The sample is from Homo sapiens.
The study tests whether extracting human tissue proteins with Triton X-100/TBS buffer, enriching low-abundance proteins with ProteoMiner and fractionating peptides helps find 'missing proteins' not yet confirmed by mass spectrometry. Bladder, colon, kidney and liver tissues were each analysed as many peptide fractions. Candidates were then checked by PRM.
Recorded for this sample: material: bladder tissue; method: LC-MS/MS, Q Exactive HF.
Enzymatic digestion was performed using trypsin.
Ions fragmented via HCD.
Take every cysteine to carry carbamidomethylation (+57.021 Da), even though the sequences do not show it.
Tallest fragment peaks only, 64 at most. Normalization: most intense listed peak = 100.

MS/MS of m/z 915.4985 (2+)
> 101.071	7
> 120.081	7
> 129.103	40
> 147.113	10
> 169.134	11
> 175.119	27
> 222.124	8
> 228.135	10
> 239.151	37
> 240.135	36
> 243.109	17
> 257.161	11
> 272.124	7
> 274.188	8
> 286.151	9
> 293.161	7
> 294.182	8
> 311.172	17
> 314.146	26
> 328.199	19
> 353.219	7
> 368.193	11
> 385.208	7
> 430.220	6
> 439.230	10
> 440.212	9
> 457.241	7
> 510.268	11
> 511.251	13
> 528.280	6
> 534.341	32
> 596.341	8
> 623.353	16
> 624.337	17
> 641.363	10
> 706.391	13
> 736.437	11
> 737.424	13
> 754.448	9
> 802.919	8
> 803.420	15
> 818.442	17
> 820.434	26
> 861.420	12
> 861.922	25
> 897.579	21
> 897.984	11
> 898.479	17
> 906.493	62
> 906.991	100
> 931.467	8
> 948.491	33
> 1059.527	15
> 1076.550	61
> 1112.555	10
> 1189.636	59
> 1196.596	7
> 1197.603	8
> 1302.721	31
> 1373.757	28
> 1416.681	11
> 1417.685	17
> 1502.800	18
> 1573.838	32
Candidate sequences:
- QKAEALLQQNGDFLVR, 99%
Modifications: none | Chemical formula: C80H132N24O25 | Precursor error: +1.6 ppm | Explained intensity: 71% | Protein's organism: Homo sapiens | Neutral mass: 1828.982 Da | Stretches of unproven order: Q1-K2, G11-D12, F13-L14
Peak assignments:
101.071: a1
120.081: immonium F
175.119: y1
239.151: b2-H2O
240.135: b2-NH3
243.109: internal QN
257.161: b2
272.124: internal AEA
274.188: y2
311.172: b3-NH3
328.199: b3
385.208: internal AEAL
439.230: b4-H2O
440.212: b4-NH3
457.241: b4
510.268: b5-H2O
511.251: b5-NH3
528.280: b5
534.341: y4
623.353: b6-H2O
624.337: b6-NH3
641.363: b6
706.391: y6
736.437: b7-H2O
737.424: b7-NH3
754.448: b7
820.434: y7
906.493: prec-H2O 2+
906.991: prec-NH3 2+
931.467: y8-NH3
948.491: y8
1059.527: y9-NH3
1076.550: y9
1189.636: y10
1302.721: y11
1373.757: y12
1502.800: y13
1573.838: y14